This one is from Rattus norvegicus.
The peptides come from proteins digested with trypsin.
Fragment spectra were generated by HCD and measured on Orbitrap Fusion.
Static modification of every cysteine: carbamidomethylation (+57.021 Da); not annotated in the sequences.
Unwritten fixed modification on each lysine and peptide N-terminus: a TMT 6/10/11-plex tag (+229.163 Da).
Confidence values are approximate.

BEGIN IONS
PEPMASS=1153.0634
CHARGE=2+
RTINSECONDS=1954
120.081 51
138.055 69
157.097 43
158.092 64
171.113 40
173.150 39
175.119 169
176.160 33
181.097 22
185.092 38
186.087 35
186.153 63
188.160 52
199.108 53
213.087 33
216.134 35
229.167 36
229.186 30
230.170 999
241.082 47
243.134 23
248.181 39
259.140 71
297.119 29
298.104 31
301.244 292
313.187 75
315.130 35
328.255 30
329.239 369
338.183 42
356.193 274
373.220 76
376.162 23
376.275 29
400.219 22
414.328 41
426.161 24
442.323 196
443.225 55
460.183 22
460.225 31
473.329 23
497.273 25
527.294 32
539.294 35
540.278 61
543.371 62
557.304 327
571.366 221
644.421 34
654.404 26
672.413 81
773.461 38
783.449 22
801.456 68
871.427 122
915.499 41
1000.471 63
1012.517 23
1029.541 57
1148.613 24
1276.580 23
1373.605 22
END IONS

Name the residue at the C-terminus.
Arginine, R.

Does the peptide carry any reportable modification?
Negative.

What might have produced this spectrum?
VLETENNFEEGQEPSPTR
Confidence in the match: 99%

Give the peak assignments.
120.081 (immonium F) | 157.097 (PS-CO internal) | 158.092 (y1-NH3+) | 171.113 (PT-CO internal) | 175.119 (y1+) | 181.097 (PT-H2O internal) | 185.092 (PS internal) | 186.087 (GQ internal) | 199.108 (PT internal) | 230.170 (cleaved tag) | 243.134 (LE internal) | 259.140 (y2-NH3+) | 297.119 (EGQ-H2O internal) | 301.244 (a1+) | 315.130 (EGQ internal) | 329.239 (b1+) | 356.193 (y3-NH3+) | 373.220 (y3+) | 376.162 (NNF internal) | 414.328 (a2+) | 442.323 (b2+) | 443.225 (y4-NH3+) | 539.294 (y5-H2O+) | 540.278 (y5-NH3+) | 543.371 (a3+) | 557.304 (y5+) | 571.366 (b3+) | 644.421 (a4+) | 654.404 (b4-H2O+) | 672.413 (b4+) | 773.461 (a5+) | 783.449 (b5-H2O+) | 801.456 (b5+) | 871.427 (y8+) | 915.499 (b6+) | 1000.471 (y9+) | 1012.517 (b7-NH3+) | 1029.541 (b7+) | 1276.580 (y11+) | 1373.605 (y12-NH3+)

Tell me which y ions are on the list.
y1, y3, y5, y8, y9 and y11.

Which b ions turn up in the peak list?
b1, b2, b3, b4, b5, b6 and b7.